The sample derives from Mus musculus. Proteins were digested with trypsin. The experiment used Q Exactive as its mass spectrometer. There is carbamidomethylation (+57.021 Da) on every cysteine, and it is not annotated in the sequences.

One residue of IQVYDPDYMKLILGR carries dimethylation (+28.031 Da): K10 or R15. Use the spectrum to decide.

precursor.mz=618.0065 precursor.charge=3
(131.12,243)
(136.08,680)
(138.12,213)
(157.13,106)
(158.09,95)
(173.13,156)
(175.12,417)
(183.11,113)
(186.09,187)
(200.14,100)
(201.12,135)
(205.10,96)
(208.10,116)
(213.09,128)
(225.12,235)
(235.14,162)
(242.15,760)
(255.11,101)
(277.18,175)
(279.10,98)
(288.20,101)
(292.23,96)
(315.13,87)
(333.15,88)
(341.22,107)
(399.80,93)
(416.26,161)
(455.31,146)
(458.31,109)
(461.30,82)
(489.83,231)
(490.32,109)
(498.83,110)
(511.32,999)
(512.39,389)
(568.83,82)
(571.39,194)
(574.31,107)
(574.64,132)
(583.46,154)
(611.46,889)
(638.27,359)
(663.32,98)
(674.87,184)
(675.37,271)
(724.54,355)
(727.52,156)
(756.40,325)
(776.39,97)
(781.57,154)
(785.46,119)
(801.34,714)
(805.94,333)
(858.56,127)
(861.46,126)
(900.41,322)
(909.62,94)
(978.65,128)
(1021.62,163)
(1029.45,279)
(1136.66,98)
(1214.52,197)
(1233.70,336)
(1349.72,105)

Evidence: y1 at 175.12, y4 at 458.31 and y5 at 571.39. Fits K10. Does not fit R15. The site of modification is K10; the peptide is IQVYDPDYMK[Dimethyl]LILGR.

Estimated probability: 0.90
Matched peaks: 136.08 imm. Y, 158.09 y1-NH3, 175.12 y1, 225.12 b2-NH3, 242.15 b2, 341.22 b3, 458.31 y4, 511.32 y8++, 568.83 y9++, 571.39 y5, 663.32 int. PDYMK[Dimethyl], 674.87 y11++, 675.37 y11++ M+1, 727.52 y6, 756.40 y12++, 805.94 y13++, 858.56 y7, 861.46 y14-NH3++, 1021.62 y8, 1136.66 y9, 1233.70 y10